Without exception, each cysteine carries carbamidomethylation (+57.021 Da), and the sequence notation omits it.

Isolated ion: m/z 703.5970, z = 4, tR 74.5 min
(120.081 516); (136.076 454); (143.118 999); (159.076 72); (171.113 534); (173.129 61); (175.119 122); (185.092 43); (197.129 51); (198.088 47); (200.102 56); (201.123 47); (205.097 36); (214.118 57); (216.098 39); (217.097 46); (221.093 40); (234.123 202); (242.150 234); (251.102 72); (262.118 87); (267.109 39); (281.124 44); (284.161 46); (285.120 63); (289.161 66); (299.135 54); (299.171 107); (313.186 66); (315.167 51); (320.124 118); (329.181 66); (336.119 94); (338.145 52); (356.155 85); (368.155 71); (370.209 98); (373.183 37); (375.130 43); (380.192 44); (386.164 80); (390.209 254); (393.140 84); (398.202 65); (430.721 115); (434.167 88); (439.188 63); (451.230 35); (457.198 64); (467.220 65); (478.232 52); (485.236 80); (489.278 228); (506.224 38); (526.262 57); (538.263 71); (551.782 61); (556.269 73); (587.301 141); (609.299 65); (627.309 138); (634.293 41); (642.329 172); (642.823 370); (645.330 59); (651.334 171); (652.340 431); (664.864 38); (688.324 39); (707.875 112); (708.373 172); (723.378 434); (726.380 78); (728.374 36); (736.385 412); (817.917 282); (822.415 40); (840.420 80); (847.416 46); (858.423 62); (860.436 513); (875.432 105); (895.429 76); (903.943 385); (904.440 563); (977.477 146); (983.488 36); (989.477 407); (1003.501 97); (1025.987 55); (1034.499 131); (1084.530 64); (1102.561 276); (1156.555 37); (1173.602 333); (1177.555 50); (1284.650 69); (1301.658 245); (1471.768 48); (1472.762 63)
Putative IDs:
1. GIASGGTTVNFGDYGIQALEHAYVTNR: 0.99
Chemical formula: C123H187N35O41
Monoisotopic mass: 2810.3624 Da
Mass error: -1.2 ppm
Explained intensity: 86%
Protein: Large ribosomal subunit protein uL16 (rplP, P9WHD5)
Protein positions: 19-45
Measured neutral mass: 2810.359 Da
Assignments: 143.118 a2; 904.440 y16^2 13C; 171.113 b2; 120.081 imm F; 860.436 y7; 136.076 imm Y; 723.378 y6; 652.340 y5; 736.385 y13^2; 989.477 y8; 903.943 y16^2; 642.823 y11-17^2; 1173.602 y10; 817.917 y14^2; 1102.561 y9; 390.209 y3; 1301.658 y11; 242.150 b3; 489.278 y4; 234.123 internal NF-28; 708.373 y12^2 13C; 642.329 y11-18^2; 651.334 y11^2; 977.477 y17^2; 587.301 y10^2; 627.309 b8-18; 1034.499 y18^2; 175.119 y1; 320.124 internal FGD; 430.721 y7^2; 707.875 y12^2; 299.171 internal GIQ; 875.432 y15^2; 370.209 internal GIQA; 336.119 internal GDY; 434.167 internal NFGD; 262.118 internal NF; 393.140 internal GDYG; 840.420 b10-18; 726.380 b9-18; 895.429 y16-17^2; 159.076 internal AS; 313.186 internal IQA; 289.161 y2; 329.181 b4; 1472.762 y13 13C; 858.423 b10; 551.782 y9^2; 173.129 internal TV-28; 214.118 internal VN; 526.262 b7-18; 200.102 internal QA; 1025.987 y18-17^2; 338.145 internal EHA; 478.232 internal YVTN; 315.167 internal TVN; 1177.555 b13; 1471.768 y13; 198.088 internal TN-18; 201.123 internal TV; 380.192 internal LEH; 221.093 internal YG; 216.098 internal TN; 267.109 internal EH; 373.183 y3-17; 205.097 internal FG; 451.230 internal ALEH

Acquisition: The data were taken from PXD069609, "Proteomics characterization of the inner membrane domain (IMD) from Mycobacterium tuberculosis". Sample organism: Mycobacterium tuberculosis TBR27. Experimental condition: material: inner membrane domain fraction; medium: Middlebrook 7H9 with OADC. The protein sample was treated with trypsin for digestion. The measurements were made on Q Exactive.